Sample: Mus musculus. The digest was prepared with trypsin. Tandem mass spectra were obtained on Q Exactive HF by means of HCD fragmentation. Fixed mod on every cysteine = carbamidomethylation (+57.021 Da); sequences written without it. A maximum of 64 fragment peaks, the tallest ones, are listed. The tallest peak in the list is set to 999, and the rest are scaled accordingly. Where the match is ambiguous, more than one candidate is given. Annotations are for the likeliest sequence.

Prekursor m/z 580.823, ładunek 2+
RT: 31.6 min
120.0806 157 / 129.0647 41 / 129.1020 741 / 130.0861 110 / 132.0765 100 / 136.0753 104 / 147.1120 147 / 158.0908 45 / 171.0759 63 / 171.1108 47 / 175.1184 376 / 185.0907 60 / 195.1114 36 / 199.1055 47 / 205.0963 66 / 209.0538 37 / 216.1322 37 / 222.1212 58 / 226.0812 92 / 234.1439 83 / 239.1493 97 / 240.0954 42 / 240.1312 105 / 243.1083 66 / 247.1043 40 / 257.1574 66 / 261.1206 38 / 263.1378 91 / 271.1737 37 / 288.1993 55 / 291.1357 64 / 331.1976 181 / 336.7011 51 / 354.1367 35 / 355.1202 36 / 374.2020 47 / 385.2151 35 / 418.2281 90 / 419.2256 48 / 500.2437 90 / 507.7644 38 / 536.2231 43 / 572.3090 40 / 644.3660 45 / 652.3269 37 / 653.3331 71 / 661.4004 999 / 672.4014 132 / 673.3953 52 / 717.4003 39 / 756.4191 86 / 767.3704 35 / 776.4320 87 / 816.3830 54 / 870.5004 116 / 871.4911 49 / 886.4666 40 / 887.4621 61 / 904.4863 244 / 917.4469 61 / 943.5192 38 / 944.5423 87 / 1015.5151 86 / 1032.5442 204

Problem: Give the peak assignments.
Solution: y1 (175.1184), y2 (288.1993), y5 (661.4004), y6 (776.4320), y7 (904.4863), y8 (1032.5442), b2 (257.1574), b3 (385.2151), b4 (500.2437), y1-17 (158.0908), y2-17 (271.1737), y7-18 (886.4666), y7-17 (887.4621), y8-17 (1015.5151), y8-18^2+ (507.7644), b2-18 (239.1493), b2-17 (240.1312), precursor-17^2+ (572.3090), internal PY (261.1206), Imm-Y (136.0753)

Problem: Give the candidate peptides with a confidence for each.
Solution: KQQDPYLLR
Match probability: 0.99